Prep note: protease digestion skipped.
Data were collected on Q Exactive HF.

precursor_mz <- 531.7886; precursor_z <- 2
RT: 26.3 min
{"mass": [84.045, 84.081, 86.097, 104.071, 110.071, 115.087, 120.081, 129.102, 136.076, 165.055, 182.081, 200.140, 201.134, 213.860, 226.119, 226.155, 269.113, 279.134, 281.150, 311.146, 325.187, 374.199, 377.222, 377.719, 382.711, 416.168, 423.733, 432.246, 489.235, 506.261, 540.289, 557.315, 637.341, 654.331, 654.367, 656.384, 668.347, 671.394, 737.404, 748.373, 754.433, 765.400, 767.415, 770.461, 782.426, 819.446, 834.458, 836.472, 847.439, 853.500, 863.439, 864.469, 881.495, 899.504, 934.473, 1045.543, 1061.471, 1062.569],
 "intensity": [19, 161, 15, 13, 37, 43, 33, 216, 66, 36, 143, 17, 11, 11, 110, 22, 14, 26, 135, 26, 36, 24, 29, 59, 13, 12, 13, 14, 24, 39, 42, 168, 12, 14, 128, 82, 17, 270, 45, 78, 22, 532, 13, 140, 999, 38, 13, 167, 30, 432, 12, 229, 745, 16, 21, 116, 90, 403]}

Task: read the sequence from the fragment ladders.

With a charge of 2+, the precursor at m/z 531.7886 amounts to 1061.563 Da as a neutral molecule.

With water plus a proton (19.018) as the starting point, the y ladder from the C-terminus reads:
y1 182.081: +163.063 = Y
y2 281.150: +99.069 = V
y4 506.261: +225.111 = a gap that could be P + Q
y 863.439: +357.178 = a gap (residues unknown)
y 934.473: +71.034 = A
Difference between MH+ and the last y ion: 128.10 = K

b ions, from the N-terminus, starting at a proton (1.007):
b2 200.140: +199.133 = a gap that could be A + K
b 557.315: +357.175 = a gap (residues unknown)
b 654.367: +97.052 = P
b 782.426: +128.059 = Q
b 881.495: +99.069 = V
MH+ minus water minus the last b ion: 163.06 = Y

Reading, N- to C-terminus: KA[357.175 Da]PQVY (unresolved stretches are given as masses).

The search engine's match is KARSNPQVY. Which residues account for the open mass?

357.175 Da is RSN, whose residues add up to 357.176.
Total: 1061.562 Da calculated, 1061.563 Da from the precursor.

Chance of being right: 0.99
Peak assignments:
  84.05 immonium Q-NH3
  84.08 immonium K-NH3
  136.08 immonium Y
  182.08 y1
  200.14 b2
  226.12 internal PQ
  281.15 y2
  325.19 internal PQV
  382.71 b7-H2O 2+
  432.25 b8-H2O 2+
  489.24 y4-NH3
  506.26 y4
  540.29 b5-NH3
  557.32 b5
  637.34 b6-NH3
  654.37 b6
  754.43 a7
  765.40 b7-NH3
  782.43 b7
  853.50 a8
  863.44 y7
  864.47 b8-NH3
  881.50 b8
  934.47 y8
  1062.57 p